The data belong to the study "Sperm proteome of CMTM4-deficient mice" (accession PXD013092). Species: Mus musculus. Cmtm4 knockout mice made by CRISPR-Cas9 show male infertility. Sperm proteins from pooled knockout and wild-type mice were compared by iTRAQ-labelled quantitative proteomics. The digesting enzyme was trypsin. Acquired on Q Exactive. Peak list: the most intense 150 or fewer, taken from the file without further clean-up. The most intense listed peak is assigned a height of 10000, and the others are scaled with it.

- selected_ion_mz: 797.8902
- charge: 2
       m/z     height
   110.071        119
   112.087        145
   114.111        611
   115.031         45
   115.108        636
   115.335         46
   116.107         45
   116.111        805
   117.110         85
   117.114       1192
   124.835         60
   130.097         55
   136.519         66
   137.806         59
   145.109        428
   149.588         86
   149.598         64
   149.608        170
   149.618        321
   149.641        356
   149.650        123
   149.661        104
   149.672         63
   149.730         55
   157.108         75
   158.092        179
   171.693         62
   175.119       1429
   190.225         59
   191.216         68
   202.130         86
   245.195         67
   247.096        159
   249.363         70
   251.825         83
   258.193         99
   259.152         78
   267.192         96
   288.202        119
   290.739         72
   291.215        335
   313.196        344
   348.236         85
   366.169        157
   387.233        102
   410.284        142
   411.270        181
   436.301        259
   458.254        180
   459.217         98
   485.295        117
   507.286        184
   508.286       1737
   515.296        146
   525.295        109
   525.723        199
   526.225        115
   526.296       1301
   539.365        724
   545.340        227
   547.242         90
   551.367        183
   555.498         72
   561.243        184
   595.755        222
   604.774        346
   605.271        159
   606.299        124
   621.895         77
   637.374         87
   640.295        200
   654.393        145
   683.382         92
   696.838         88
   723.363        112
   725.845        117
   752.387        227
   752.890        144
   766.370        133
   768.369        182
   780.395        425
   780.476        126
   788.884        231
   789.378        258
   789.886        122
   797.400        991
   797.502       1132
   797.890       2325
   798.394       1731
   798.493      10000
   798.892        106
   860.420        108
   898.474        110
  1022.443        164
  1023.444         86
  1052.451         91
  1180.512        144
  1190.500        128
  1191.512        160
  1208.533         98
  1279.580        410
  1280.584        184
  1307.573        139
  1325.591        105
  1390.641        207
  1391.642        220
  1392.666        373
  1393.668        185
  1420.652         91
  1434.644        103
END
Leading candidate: [iTRAQ4plex]-LEQC[Carbamidomethyl]HSEASVLR with a sodium ion in place of a proton (+21.982 Da); the site is not settled, 90%
Source protein: Acrosin-binding protein (Acrbp, Q3V140)
Protein's organism: Mus musculus
Observed mass: 1593.766 Da
Assignments:
797.890 precursor²⁺
798.394 precursor²⁺ isotope
175.119 y1
117.114 reporter
116.111 reporter
115.108 reporter
114.111 reporter
145.109 whole tag
1279.580 a10
1392.666 a11
604.774 y10²⁺
789.378 precursor-NH3²⁺
788.884 precursor-H2O²⁺
545.340 y5
595.755 b9-H2O²⁺
525.723 b7²⁺
1393.668 a11 isotope
561.243 b8²⁺
1280.584 a10 isotope
158.092 y1-NH3
1191.512 y10-NH3
605.271 y10²⁺ isotope
515.296 b3
112.087 immonium R-NH3
1307.573 b10
766.370 y7-NH3
1190.500 b9-H2O
789.886 precursor-NH3²⁺ isotope
110.071 immonium H
288.202 y2
526.225 b7²⁺ isotope
798.892 precursor²⁺ 2nd isotope
387.233 b2
258.193 b1
1208.533 y10
1420.652 b11
117.110 reporter
157.108 y1-H2O
116.107 reporter